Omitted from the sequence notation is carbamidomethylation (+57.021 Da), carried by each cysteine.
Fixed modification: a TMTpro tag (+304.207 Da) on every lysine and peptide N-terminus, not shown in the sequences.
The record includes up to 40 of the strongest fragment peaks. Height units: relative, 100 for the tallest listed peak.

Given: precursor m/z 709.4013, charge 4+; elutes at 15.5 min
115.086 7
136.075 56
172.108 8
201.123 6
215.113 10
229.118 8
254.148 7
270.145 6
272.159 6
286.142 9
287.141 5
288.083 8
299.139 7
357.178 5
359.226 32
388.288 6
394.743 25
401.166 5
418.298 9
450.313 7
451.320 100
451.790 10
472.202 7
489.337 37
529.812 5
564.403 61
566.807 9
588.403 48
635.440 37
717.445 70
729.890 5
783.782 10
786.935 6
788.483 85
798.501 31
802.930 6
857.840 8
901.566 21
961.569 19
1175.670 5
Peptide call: LAVEALSSLDGDLAGR(+0.98)YYALK, 90%
Modifications: citrullination on R16
Chemical formula: C116[13C]14H210N26[15N]4O39
Theoretical neutral mass: 2833.5723 Da
Share of listed intensity explained: 79%
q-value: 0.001
Organism: Homo sapiens
Explained peaks: 136.075 immonium Y | 201.123 internal-LS | 215.113 internal-GR(+0.98) | 229.118 internal-VE | 254.148 internal-ALS-18 | 272.159 internal-ALS | 286.142 internal-LDG | 288.083 internal-DGD | 357.178 internal-GDLA | 401.166 internal-LDGD | 418.298 b1 | 451.320 y1 | 489.337 b2 | 564.403 y2 | 588.403 b3 | 635.440 y3 | 717.445 b4 | 788.483 b5 | 798.501 y4 | 901.566 b6 | 961.569 y5 | 1175.670 y7

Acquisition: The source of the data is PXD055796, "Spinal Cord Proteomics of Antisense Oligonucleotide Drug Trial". The biological material was derived from Homo sapiens. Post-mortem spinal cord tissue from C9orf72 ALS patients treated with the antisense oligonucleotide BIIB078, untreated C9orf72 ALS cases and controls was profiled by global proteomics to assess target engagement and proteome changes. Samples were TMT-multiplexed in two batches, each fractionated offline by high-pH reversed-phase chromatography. Sample conditions: run type: fraction series; material: spinal cord tissue; extract: high-pH reversed-phase peptide fraction; fraction: 05. The digesting enzyme was trypsin. Acquisition details: instrument Orbitrap Astral, fragmentation HCD.